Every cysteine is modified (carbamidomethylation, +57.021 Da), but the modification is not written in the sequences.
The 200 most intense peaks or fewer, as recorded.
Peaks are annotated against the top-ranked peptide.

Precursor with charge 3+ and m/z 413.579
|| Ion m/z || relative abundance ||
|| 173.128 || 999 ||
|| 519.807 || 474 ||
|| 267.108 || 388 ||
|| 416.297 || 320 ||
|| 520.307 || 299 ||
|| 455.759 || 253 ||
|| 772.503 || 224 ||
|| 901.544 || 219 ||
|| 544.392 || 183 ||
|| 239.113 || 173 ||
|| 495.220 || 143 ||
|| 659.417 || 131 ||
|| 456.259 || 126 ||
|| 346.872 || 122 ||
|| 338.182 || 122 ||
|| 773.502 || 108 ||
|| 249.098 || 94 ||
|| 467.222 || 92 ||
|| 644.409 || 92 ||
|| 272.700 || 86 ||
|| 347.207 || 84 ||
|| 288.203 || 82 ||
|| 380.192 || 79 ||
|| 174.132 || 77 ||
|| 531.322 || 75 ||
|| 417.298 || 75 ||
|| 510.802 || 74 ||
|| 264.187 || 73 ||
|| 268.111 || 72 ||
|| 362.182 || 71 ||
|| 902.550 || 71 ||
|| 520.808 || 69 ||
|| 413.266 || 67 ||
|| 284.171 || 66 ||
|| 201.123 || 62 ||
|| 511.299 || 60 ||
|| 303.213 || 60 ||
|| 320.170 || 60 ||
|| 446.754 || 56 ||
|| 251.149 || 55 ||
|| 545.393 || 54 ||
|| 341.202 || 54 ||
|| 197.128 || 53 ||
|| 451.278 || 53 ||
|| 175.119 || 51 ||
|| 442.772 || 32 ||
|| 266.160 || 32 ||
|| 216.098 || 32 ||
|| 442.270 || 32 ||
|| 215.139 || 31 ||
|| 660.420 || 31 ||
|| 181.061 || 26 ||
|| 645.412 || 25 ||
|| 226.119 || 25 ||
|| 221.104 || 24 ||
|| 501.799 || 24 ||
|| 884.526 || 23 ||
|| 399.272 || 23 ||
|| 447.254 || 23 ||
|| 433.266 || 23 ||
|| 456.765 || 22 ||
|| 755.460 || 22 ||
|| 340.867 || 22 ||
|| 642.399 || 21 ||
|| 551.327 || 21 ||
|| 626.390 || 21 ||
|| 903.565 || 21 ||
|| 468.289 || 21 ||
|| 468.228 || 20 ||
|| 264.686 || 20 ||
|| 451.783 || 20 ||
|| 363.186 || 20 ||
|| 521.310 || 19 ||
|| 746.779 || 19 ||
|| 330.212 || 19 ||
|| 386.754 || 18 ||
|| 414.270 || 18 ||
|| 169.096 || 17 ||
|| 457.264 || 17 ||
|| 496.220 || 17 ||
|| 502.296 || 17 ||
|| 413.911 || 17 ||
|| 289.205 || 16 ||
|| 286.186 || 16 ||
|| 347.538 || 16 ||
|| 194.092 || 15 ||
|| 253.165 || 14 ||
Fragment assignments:
173.128 a2+
519.807 y8++
267.108 int HE
416.297 y3+
520.307 y8++ 13C
772.503 y6+
901.544 y7+
544.392 y4+
239.113 int HE-CO
495.220 int HEID
659.417 y5+
346.872 y8+++
338.182 b3+
773.502 y6+ 13C
249.098 int HE-H2O
467.222 b4+
272.700 y4++
347.207 y8+++ 13C
380.192 int IHE
174.132 a2+ 13C
417.298 y3+ 13C
510.802 y8-H2O++
264.187 y4-NH3++
268.111 int HE 13C
362.182 int IHE-H2O
902.550 y7+ 13C
520.808 y8++ 13C2
201.123 b2+
511.299 y8-H2O++ 13C
303.213 y2+
320.170 b3-H2O+
251.149 int IH
545.393 y4+ 13C
451.278 y7++
442.772 y7-H2O++ 13C
442.270 y7-H2O++
660.420 y5+ 13C
884.526 y7-NH3+
399.272 y3-NH3+
468.228 b4+ 13C
264.686 y4-NH3++ 13C
451.783 y7++ 13C
363.186 int IHE-H2O 13C
521.310 y8++ 13C3
330.212 y5++
386.754 y6++
496.220 int HEID 13C
286.186 y2-NH3+
347.538 y8+++ 13C2
Best match: SIHEIDKIRK
Assignment confidence: 0.99
Theoretical neutral mass: 1237.7143 Da | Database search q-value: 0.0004 | Observed mass: 1237.715 Da

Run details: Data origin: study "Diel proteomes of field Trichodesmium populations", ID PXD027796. The sample: organism: Trichodesmium; material: colonies of mixed morphology; setting: open ocean surface, subtropical Atlantic; extract: SDS protein extract, tryptic digest. The enzyme used for digestion was trypsin. Run on Q Exactive HF.